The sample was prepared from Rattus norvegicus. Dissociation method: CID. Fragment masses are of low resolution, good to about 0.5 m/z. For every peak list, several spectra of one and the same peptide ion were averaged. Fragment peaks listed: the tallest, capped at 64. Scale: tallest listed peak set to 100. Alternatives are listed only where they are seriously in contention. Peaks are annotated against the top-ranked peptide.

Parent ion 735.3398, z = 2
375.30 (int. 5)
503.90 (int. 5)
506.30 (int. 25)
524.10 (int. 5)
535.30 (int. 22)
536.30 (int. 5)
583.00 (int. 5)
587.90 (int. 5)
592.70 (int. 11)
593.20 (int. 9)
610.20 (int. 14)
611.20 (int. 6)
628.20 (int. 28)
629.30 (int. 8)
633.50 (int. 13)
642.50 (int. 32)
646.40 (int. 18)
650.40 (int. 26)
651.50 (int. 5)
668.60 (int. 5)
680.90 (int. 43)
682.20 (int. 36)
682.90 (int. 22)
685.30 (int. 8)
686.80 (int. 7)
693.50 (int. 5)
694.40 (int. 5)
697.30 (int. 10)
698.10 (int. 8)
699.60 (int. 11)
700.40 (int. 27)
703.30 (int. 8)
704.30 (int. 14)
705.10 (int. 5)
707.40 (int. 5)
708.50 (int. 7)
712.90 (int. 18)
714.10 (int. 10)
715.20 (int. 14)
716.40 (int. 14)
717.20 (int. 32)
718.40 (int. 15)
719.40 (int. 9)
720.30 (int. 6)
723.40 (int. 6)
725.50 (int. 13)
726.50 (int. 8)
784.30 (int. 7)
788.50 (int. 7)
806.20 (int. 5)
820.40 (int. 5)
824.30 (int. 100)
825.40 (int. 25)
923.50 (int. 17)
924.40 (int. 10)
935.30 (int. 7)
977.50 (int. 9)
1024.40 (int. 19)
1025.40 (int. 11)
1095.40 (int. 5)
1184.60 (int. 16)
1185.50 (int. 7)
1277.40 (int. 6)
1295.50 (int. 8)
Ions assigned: y7 at 824.30 | y11 2+ at 642.50 | y5 at 650.40 | y7 iso1 at 825.40 | y12-H2O 2+ at 682.90 | y4 at 535.30 | y9 at 1024.40 | b6 at 646.40 | y8 at 923.50 | y10 at 1184.60 | y9 iso1 at 1025.40 | y8 iso1 at 924.40 | b12 at 1295.50 | y10 iso1 at 1185.50 | y4 iso1 at 536.30 | y5 iso1 at 651.50 | b10 at 1095.40 | y3 at 375.30 | b8 at 820.40
Possible sequences:
1) SVVC[+57.0215]TVSSDC[+57.0215]TVR [99%]
Modified residues: carbamidomethylation on C4 and carbamidomethylation on C10; Elemental formula: C57H100N18O23S2; Intensity explained: 41%; Order taken from the database: S1-V2, T11-V12